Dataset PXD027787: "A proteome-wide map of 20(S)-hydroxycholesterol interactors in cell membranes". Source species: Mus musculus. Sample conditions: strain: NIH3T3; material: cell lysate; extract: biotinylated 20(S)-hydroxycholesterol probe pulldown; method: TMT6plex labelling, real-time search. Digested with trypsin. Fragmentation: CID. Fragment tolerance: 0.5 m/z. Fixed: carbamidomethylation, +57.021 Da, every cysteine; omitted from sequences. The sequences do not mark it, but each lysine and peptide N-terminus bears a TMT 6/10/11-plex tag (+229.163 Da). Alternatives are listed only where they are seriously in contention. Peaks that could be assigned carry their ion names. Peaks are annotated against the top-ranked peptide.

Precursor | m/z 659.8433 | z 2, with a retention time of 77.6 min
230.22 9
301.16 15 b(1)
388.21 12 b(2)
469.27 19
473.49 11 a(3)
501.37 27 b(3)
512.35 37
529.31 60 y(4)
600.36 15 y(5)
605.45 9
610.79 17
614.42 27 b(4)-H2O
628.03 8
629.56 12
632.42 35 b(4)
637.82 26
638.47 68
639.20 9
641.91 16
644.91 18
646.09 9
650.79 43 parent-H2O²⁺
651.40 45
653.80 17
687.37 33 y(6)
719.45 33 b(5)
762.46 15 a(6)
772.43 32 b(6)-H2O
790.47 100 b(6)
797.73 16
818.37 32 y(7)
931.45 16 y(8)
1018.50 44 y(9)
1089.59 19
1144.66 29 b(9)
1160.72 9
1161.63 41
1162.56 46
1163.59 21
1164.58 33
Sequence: ASLMSAPPCR
Confidence: 0.99
Alternative assignments: nothing close
PTMs: only the fixed ones | Chemical formula: C52[13C]4H96N15[15N]O16S2 | Theoretical neutral mass: 1317.6736 Da | Precursor error: -1.2 ppm | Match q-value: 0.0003 | Measured neutral mass: 1317.672 Da | Order not shown by the fragments: P7-C9